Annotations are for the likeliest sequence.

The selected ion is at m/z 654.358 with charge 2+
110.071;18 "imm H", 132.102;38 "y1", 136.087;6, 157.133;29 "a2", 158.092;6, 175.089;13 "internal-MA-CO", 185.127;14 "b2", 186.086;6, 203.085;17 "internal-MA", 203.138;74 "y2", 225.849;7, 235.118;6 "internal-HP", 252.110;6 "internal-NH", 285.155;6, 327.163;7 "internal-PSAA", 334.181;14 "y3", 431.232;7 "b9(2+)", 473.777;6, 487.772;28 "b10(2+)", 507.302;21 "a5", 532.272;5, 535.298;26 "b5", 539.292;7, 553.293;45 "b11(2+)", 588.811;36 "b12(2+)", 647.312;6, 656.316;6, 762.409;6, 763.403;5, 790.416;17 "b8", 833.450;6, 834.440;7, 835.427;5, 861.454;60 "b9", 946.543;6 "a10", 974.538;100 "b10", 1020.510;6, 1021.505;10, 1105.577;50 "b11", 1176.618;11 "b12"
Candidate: AIVNHPSAALMAL
How sure: very strong, 99%
Lower-ranked matches: none
Calculated mass: 1306.7067 Da | Bonds covered: 7 of 12 | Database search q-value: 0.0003 | Taxon: Homo sapiens | Residues the ladder does not order: A1-I2, V3-H5, P6-A8

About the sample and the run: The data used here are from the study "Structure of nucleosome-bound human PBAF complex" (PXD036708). The sample was taken from Homo sapiens. Sample conditions: strain: Expi293F; material: purified recombinant PBAF complex bound to acetylated nucleosome; treatment: DSS cross-linking with ADP-BeF3. Digest: trypsin. Instrument: Q Exactive; fragmentation: HCD.